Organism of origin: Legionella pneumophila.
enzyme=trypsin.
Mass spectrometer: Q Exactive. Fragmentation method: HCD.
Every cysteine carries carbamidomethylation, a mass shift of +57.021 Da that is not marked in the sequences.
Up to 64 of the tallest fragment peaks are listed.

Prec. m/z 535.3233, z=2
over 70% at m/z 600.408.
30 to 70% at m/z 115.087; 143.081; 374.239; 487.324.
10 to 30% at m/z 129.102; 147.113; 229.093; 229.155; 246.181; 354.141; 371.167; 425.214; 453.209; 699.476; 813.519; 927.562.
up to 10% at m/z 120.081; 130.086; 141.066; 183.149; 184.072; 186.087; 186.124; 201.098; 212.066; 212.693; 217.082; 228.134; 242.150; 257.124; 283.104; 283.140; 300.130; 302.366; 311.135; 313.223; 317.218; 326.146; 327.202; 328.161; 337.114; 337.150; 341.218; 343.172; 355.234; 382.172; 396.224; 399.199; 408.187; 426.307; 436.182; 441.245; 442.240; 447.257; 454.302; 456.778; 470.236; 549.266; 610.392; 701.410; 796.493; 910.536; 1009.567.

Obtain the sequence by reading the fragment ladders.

Since the precursor at m/z 535.3233 has charge 2+, its neutral mass is 1068.632 Da.

From the C-terminus, the y series, with water plus one proton (19.018) as its origin:
y1 147.113: +128.095 = K
y2 246.181: +99.068 = V
y3 317.218: +71.037 = A
y4 374.239: +57.021 = G
y5 487.324: +113.085 = L/I
y6 600.408: +113.084 = L/I
y7 699.476: +99.068 = V
y8 813.519: +114.043 = N
y9 927.562: +114.043 = N
Between the last y ion and the whole peptide (MH+): 142.08 = possibly A + A

With a proton (1.007) as the starting point, the b ladder from the N-terminus reads:
b2 143.081: +142.074 = possibly A + A
b3 257.124: +114.043 = N
b4 371.167: +114.043 = N
b5 470.236: +99.069 = V

These singly charged ions give only part of the sequence: [142.074]NNVLLGAVK. Any L could be I.

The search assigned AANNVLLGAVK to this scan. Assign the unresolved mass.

142.074 = AA (calculated 142.074)
Total: 1068.629 Da calculated, 1068.632 Da from the precursor.

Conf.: firm, 99%
Interpreted peaks:
mz,ion
147.11,y1+
246.18,y2+
317.22,y3+
374.24,y4+
487.32,y5+
600.41,y6+
699.48,y7+
813.52,y8+
927.56,y9+
143.08,b2+
257.12,b3+
371.17,b4+
470.24,b5+
129.10,y1-H2O+
130.09,y1-NH3+
229.16,y2-NH3+
796.49,y8-NH3+
910.54,y9-NH3+
354.14,b4-NH3+
453.21,b5-NH3+
115.09,a2+
343.17,a4+
442.24,a5+
186.09,int(AN)
201.10,int(NN-CO)
228.13,int(GAV)
229.09,int(NN)
242.15,int(LGA)
300.13,int(ANN)
327.20,int(NVL)
328.16,int(NNV)
341.22,int(LGAV)
355.23,int(LLGA)
399.20,int(ANNV)
441.25,int(NNVL)